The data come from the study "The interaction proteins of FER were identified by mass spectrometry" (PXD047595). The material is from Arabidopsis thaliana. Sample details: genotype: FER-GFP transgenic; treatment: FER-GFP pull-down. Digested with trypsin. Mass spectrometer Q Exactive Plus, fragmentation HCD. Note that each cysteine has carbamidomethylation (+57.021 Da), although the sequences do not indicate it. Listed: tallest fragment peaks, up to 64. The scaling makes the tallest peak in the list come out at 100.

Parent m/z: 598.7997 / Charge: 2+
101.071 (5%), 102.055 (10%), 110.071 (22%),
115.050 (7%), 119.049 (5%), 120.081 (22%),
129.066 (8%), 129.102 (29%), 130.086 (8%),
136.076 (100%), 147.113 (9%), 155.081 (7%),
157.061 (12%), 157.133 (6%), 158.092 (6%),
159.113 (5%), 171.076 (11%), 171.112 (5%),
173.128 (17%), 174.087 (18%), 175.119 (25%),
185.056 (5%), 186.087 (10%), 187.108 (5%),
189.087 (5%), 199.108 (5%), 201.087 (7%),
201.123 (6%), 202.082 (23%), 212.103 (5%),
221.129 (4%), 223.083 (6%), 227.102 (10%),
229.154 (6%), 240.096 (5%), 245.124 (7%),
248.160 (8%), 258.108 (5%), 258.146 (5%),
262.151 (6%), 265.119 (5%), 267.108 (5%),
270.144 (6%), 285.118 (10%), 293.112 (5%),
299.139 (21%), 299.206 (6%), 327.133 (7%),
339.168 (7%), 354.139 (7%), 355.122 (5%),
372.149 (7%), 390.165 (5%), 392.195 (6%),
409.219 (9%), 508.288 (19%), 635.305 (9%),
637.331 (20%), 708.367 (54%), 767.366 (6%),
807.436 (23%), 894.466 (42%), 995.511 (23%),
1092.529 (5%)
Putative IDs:
* NSTSVAEVFSR (prob. 99%)
Chemical formula: C50H81N15O19; Explained intensity: 49%; Bond coverage: 9 of 10; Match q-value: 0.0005; Specificity: one end was not made by the enzyme; Order taken from the database: N1-S2
Fragment assignments: {"y1 +R": 175.119, "y2 +S": 262.151, "y3 +F": 409.219, "y4 +V": 508.288, "y5 +E": 637.331, "y6 +A": 708.367, "y7 +V": 807.436, "y8 +S": 894.466, "y9 +T": 995.511, "b2 +NS": 202.082, "b4 +TS": 390.165, "y1-NH3": 158.092, "y2-NH3": 245.124, "y3-NH3": 392.195, "b2-NH3": 185.056, "b3-H2O": 285.118, "b4-H2O": 372.149, "a2": 174.087, "internal-SV-CO": 159.113, "internal-ST-H2O": 171.076, "internal-VA": 171.112, "internal-SV": 187.108, "internal-ST": 189.087, "internal-AE": 201.087, "internal-SVA": 258.146, "imm E": 102.055, "imm F": 120.081}